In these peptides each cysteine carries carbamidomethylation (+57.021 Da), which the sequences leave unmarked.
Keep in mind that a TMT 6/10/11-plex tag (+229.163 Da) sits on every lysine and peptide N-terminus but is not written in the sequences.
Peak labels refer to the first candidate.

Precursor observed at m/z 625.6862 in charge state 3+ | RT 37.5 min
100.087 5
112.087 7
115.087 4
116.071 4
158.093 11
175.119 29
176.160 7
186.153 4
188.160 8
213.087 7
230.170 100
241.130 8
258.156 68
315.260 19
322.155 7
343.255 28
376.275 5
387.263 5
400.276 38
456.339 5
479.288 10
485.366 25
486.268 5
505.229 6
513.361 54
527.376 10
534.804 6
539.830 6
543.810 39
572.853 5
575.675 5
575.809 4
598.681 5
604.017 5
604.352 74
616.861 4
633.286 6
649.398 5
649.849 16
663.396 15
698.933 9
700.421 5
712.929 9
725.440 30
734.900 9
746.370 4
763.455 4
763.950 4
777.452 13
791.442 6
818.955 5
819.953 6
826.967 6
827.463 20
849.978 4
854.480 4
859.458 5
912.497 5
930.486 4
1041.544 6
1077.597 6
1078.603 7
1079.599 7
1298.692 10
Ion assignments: 175.119: y1 +R, 322.155: y2 +M[+15.9949], 575.809: y7²⁺, 343.255: b1 +L, 400.276: b2 +G, 513.361: b3 +L, 725.440: b5 +PD, 854.480: b6 +E, 663.396: b8²⁺ +NK, 712.929: b9²⁺ +V, 777.452: b10²⁺ +E, 158.093: y1-NH3, 258.156: y2-CH4SO, 486.268: y4-CH4SO, 543.810: y7-CH4SO²⁺, 1298.692: y9-CH4SO, 315.260: a1, 485.366: a3, 604.352: p-CH4SO³⁺, 700.421: int ENKV, 912.497: int PDENKV, 112.087: immonium R-NH3, 230.170: intact tag
Possible identities:
  LGLPDENKVEM[+15.9949]R (prob. 0.99)
Mods: oxidation on M11; Elemental formula: C75[13C]8H141N19[15N]2O25S; Calculated mass: 1874.0337 Da; Precursor mass error: +1.6 ppm; Bond coverage: 9 of 11; Organism: Mus musculus; Observed mass: 1874.037 Da; Residues whose order the peaks leave open: P4-D5, N7-K8

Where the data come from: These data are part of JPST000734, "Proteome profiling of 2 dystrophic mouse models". The specimen is from Mus musculus. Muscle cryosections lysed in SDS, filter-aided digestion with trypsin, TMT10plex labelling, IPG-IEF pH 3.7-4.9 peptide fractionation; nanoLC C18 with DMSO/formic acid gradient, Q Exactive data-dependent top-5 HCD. Sample conditions: strain: C57BL/6 background; material: tibialis anterior muscle; health: mixed: healthy and Duchenne muscular dystrophy models; time: 16 weeks of age; multiplexed genotypes: wild type, mdx, mdx52 (3 mice each); fraction: IEF fraction 60. Proteolysis: trypsin. Fragmentation was carried out by HCD, with Q Exactive as the instrument.